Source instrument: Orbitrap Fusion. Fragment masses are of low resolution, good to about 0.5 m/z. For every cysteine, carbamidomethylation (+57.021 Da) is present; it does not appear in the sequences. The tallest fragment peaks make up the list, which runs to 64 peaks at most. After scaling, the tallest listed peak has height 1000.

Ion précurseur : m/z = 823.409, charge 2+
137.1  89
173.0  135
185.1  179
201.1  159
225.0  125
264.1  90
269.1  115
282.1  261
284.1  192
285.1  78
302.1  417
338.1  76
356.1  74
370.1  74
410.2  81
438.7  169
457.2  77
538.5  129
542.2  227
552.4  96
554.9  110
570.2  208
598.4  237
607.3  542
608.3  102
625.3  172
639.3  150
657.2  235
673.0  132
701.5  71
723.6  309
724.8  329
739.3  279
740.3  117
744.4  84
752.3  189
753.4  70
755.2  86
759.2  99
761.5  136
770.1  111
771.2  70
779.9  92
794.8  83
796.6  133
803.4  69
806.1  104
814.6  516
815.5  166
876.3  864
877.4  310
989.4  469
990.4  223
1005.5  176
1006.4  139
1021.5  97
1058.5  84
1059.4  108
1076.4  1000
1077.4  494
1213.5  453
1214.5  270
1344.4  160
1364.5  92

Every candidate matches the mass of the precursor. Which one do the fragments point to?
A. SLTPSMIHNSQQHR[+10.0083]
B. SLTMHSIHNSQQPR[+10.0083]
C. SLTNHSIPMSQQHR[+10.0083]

B, SLTMHSIHNSQQPR[+10.0083].

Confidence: 99%
Assigned peaks:
173.0: a2
185.1: y1
201.1: b2
264.1: y2-H2O
282.1: y2
284.1: b3-H2O
302.1: b3
410.2: y3
438.7: y7^2
542.2: a5
554.9: b10^2
570.2: b5
598.4: y10-H2O^2
607.3: y10^2
625.3: y5
639.3: b6-H2O
657.2: b6
673.0: y11^2
723.6: y12^2
739.3: y6
740.3: y6 13C
752.3: b7-H2O
753.4: b7-H2O 13C
779.9: y13^2
814.6: parent-H2O^2
876.3: y7
877.4: y7 13C
989.4: y8
990.4: y8 13C
1021.5: b9
1058.5: y9-H2O
1059.4: y9-NH3
1076.4: y9
1077.4: y9 13C
1213.5: y10
1214.5: y10 13C
1344.4: y11
1364.5: b12